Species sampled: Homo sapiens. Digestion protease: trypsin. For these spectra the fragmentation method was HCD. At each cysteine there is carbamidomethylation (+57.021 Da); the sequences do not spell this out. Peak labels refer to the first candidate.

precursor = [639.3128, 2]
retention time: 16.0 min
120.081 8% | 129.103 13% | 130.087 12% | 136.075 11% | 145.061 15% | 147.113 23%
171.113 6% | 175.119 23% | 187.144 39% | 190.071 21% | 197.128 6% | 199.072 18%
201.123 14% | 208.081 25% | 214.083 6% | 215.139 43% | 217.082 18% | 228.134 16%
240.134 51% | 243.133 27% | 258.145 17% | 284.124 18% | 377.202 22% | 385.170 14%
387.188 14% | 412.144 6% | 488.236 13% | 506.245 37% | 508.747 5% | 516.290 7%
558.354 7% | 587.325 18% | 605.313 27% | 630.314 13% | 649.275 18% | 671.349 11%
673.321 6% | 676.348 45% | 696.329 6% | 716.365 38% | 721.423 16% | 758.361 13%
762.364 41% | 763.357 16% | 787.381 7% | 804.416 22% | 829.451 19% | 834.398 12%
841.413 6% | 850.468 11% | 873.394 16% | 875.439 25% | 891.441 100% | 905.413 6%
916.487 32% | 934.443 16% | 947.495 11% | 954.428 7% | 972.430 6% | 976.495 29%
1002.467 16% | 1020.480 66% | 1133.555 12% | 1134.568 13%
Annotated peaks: 147.113 = y1, 377.202 = y3, 506.245 = y4, 605.313 = y5, 676.348 = y6, 804.416 = y7, 891.441 = y8, 1020.480 = y9, 1133.555 = y10, 145.061 = b1, 258.145 = b2, 387.188 = b3, 673.321 = b6, 1002.467 = b9, 129.103 = y1-H2O, 130.087 = y1-NH3, 488.236 = y4-H2O, 787.381 = y7-NH3, 240.134 = b2-H2O, 630.314 = prec-H2O++, 171.113 = internal-AV, 199.072 = internal-ES-H2O, 215.139 = internal-LE-CO, 217.082 = internal-ES, 243.133 = internal-LE, 1134.568 = y10 isotope
Likeliest peptide: [+43.0058]-TLESQAVETEK, 99%
Calculated monoisotopic mass: 1276.6147 Da; Bonds covered: 10 of 10; Species: Homo sapiens; Neutral mass: 1276.611 Da